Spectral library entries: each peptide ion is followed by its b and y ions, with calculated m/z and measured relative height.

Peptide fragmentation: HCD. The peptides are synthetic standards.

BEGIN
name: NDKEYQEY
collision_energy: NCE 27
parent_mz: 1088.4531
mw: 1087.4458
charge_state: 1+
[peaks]
(182.081,9) <y1>; (230.077,5) <b2>; (358.172,32) <b3>
(439.182,6) <y3>; (487.215,100) <b4>; (602.246,9) <y4>
(650.278,87) <b5>; (778.337,69) <b6>; (859.383,39) <y6>
(907.379,86) <b7>; (974.410,8) <y7>
END

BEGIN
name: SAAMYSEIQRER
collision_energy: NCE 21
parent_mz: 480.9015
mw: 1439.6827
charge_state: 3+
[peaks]
(159.076,16) <b2>; (230.114,8) <b3>; (459.244,7) <y7++>
(540.775,33) <y8++>; (606.296,33) <y9++>; (641.814,100) <y10++>
(677.333,5) <y11++>
END

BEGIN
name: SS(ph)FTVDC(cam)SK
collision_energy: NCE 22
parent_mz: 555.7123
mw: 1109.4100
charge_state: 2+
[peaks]
(147.113,7) <y1>; (234.145,6) <y2>; (255.038,20) <b2>
(355.163,3) <y6++>; (394.175,22) <y3>; (402.106,4) <b3>
(428.697,12) <y7++>; (503.154,3) <b4>; (509.202,61) <y4>
(608.271,67) <y5>; (709.319,100) <y6>; (856.387,36) <y7>
END

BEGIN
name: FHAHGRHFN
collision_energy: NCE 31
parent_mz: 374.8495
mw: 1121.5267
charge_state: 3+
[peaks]
(133.061,47) <y1>; (280.129,12) <y2>; (285.135,100) <b2>
(353.680,15) <b6++>; (356.172,16) <b3>; (384.188,48) <y6++>
(417.188,7) <y3>; (419.707,35) <y7++>; (422.210,58) <b7++>
(488.236,43) <y8++>; (630.311,63) <y5>; (706.353,20) <b6>
(767.370,43) <y6>; (838.407,15) <y7>
END

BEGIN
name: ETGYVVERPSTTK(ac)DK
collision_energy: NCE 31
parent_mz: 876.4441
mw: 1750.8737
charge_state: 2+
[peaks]
(147.113,38) <y1>; (231.098,10) <b2>; (262.140,56) <y2>
(288.119,32) <b3>; (432.245,36) <y3>; (451.182,31) <b4>
(533.293,8) <y4>; (550.251,28) <b5>; (601.822,22) <y10++>
(651.357,19) <y11++>; (732.888,12) <y12++>; (761.399,54) <y13++>
(811.923,67) <y14++>; (818.425,50) <y7>; (934.463,31) <b8>
(974.527,33) <y8>; (1103.569,59) <y9>; (1118.548,8) <b10>
(1202.638,100) <y10>; (1219.595,11) <b11>; (1301.706,71) <y11>
(1320.643,8) <b12>; (1490.749,30) <b13>; (1521.791,26) <y13>
(1605.776,35) <b14>
END

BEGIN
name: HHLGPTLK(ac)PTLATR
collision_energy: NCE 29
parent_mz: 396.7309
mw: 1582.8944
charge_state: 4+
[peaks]
(138.066,5) <b2++>; (175.119,37) <y1>; (194.608,6) <b3++>
(223.119,22) <b4++>; (275.125,88) <b2>; (276.167,25) <y2>
(329.698,6) <y6++>; (347.204,100) <y3>; (348.213,9) <y9+++>
(378.711,7) <b7++>; (388.209,22) <b3>; (445.231,39) <b4>
(460.288,84) <y4>; (463.764,9) <b8++>; (561.336,29) <y5>
(643.331,31) <b6>; (658.388,60) <y6>; (756.415,20) <b7>
END